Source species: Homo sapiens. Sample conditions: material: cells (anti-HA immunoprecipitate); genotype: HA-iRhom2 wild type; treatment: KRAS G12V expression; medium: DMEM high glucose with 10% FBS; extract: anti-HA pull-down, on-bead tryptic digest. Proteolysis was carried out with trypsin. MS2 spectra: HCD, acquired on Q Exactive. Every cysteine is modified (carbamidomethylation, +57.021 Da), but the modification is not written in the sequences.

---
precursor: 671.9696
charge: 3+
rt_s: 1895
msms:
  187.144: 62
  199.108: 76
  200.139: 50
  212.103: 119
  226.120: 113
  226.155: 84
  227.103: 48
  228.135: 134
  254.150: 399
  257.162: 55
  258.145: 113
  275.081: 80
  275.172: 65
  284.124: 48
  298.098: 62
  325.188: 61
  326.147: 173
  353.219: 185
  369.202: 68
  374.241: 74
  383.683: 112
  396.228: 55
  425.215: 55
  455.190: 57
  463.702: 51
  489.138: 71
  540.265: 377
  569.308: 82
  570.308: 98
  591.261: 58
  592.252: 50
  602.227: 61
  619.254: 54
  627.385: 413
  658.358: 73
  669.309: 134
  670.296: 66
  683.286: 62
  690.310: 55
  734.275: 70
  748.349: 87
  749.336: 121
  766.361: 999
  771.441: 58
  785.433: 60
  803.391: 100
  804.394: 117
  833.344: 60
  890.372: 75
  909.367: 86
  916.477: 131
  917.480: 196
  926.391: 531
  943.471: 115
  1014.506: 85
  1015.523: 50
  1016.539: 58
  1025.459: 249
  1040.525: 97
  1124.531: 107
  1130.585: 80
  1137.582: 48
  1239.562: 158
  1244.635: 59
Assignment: GVSGSCNIDVVCPEGNGHR
Conf.: 0.90
Not ruled out: -
Mods: only the fixed ones
Error: +3.8 ppm
Intensity explained: 51%
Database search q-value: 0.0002
Source protein: Lysyl endopeptidase (Q7M135)
Species: Lysobacter enzymogenes
Neutral mass: 2012.887 Da
Residues whose order the peaks leave open: G1-I8, G15-N16, G17-R19
Annotation: 369.202 y3, 540.265 y5, 669.309 y6, 766.361 y7, 383.683 y7++, 926.391 y8, 463.702 y8++, 1025.459 y9, 1124.531 y10, 1239.562 y11, 890.372 b9, 326.147 y6-H2O++, 748.349 y7-H2O, 749.336 y7-NH3, 909.367 y8-NH3, 455.190 y8-NH3++, 226.120 b3-H2O, 199.108 int(PE-CO), 200.139 int(NI-CO), 227.103 int(PE), 228.135 int(NI), 275.081 int(CN), 284.124 int(PEG), 592.252 int(PEGNGH)